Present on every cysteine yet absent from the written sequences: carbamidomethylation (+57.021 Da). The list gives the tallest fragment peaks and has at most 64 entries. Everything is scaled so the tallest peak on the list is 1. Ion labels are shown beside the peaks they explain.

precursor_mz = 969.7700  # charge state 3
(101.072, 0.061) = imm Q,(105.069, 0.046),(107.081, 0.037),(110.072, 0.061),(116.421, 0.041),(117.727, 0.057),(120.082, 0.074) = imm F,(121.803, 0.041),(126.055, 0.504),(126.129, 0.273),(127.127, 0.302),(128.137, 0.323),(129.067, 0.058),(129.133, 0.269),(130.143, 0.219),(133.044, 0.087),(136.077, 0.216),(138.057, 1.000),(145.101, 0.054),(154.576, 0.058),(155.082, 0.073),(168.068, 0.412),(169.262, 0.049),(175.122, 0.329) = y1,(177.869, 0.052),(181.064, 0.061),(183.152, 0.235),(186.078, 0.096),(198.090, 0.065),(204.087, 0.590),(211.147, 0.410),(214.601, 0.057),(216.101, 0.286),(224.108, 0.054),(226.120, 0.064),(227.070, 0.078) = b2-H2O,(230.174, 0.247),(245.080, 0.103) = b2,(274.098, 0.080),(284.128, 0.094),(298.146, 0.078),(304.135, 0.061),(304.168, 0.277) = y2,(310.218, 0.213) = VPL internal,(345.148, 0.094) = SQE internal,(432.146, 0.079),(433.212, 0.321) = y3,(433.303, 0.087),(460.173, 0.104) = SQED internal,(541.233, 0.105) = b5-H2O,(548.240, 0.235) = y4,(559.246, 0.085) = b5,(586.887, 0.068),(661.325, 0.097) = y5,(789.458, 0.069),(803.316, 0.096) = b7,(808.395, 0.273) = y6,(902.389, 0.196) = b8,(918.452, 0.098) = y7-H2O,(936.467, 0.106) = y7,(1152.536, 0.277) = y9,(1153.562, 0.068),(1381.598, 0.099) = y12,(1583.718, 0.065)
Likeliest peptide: EDVSQEDVPLVISDGGDSEQFLDEER
Confidence: possible, 50%
Could also be: EDVSQEDVPLVISDGGDSEQFIDEER (possible, 50%)
Measured neutral mass: 2906.288 Da

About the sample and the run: The sample comes from Homo sapiens. Sample details: material: induced sputum supernatant. Acquired with HCD fragmentation.